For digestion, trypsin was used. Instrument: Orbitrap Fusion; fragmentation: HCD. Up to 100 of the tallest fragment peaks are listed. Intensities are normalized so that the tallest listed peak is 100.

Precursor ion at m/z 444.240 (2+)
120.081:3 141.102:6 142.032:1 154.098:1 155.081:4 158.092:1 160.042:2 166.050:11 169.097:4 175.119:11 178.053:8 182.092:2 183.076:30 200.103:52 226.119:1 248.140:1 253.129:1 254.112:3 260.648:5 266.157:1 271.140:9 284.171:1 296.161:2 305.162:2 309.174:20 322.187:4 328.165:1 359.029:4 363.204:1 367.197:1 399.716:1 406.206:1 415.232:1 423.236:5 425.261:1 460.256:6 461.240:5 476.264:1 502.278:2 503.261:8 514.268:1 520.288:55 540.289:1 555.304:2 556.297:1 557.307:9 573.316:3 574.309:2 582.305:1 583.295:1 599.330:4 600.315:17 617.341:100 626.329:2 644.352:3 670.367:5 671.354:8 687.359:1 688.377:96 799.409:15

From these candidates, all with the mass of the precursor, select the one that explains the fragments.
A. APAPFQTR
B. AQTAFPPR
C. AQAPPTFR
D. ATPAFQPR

The peptide is AQAPPTFR (C). Totals of matched b and y ions: 2 for A, 3 for B, 10 for C and 1 for D.

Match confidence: 99%
Peak labels:
120.081,imm. F
141.102,int. AP-CO
158.092,y1-NH3
169.097,int. AP
175.119,y1
182.092,b2-H2O
183.076,b2-NH3
200.103,b2
253.129,b3-H2O
254.112,b3-NH3
260.648,y4 2+
271.140,b3
296.161,int. PPT
305.162,y2-NH3
309.174,y5 2+
322.187,y2
367.197,int. APPT
399.716,y7-H2O 2+
406.206,y3-NH3
423.236,y3
502.278,y4-H2O
503.261,y4-NH3
520.288,y4
599.330,y5-H2O
600.315,y5-NH3
617.341,y5
670.367,y6-H2O
671.354,y6-NH3
688.377,y6
799.409,y7-NH3